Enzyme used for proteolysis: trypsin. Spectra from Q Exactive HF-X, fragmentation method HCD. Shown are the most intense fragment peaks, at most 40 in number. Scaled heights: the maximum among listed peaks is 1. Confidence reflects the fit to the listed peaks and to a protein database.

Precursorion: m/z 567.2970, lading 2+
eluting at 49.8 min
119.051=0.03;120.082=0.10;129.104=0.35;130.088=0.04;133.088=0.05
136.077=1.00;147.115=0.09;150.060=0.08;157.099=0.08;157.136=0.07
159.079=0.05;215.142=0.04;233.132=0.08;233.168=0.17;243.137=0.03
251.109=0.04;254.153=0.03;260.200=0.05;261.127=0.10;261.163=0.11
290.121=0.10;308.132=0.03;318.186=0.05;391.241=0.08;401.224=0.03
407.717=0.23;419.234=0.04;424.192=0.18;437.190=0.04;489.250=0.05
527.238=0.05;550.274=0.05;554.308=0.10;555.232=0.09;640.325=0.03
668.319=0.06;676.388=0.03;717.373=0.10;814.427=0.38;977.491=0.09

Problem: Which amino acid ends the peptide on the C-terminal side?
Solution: Lysine (K)

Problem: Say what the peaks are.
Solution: 147.115 y1, 260.200 y2, 391.241 y3, 554.308 y4, 717.373 y5, 814.427 y6, 407.717 y6(2+), 977.491 y7, 489.250 y7(2+), 157.099 b2, 130.088 y1-NH3, 129.104 a2, 233.132 int. YP-CO, 261.127 int. YP, 424.192 int. YPY, 555.232 int. PYYM, 668.319 int. PYYML, 136.077 imm(Y)

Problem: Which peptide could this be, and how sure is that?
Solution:
1. GVYPYYMLK	0.99

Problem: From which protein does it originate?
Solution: Glutamine--fructose-6-phosphate aminotransferase [isomerizing] (glmS, A0AB35G0H0, Leuconostoc gelidum), residues 251 to 259 (shared; other genes: 2).